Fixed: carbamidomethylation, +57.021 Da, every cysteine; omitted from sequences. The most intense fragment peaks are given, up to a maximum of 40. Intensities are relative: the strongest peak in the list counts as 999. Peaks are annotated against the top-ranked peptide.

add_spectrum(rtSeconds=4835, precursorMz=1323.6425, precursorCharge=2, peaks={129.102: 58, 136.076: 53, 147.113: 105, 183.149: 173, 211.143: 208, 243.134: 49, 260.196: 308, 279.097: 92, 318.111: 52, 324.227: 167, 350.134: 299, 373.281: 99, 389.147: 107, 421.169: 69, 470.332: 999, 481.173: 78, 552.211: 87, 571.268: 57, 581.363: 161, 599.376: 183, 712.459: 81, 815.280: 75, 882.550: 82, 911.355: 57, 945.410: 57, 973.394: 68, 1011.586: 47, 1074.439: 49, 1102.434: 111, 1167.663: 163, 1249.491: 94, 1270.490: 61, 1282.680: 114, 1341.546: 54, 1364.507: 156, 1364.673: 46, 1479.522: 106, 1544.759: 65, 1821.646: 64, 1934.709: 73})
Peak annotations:
470.332 → y_4
260.196 → y_2
350.134 → b_3
211.143 → PL internal
599.376 → y_5
183.149 → PL-CO internal
324.227 → PLL internal
581.363 → y_5-H2O
389.147 → DAMA internal
147.113 → y_1
373.281 → y_3
279.097 → b_2
552.211 → b_5
712.459 → y_6
481.173 → b_4
129.102 → y_1-H2O
136.076 → imm(Y)
318.111 → DAM internal
243.134 → IE internal
Top hit: YDAMALGNHEFDN(+0.98)GVEGLIEPLLK
Reliability: 70%
Other possibilities: YDAMALGN(+0.98)HEFDNGVEGLIEPLLK, 20%
Too few site-determining ions to place the modification firmly.
From protein: 5'-nucleotidase (NT5E, P21589)
Residues: 110-133
Measured neutral mass: 2645.270 Da

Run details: organism=Homo sapiens. Sample conditions: clinical group: histologically normal; time: adult; material: ovary; extract: basic reversed-phase peptide fractionation; method: basic reversed-phase fractionation, LTQ Orbitrap Elite; fraction: 15. enzyme=trypsin. Method used for fragmentation: HCD.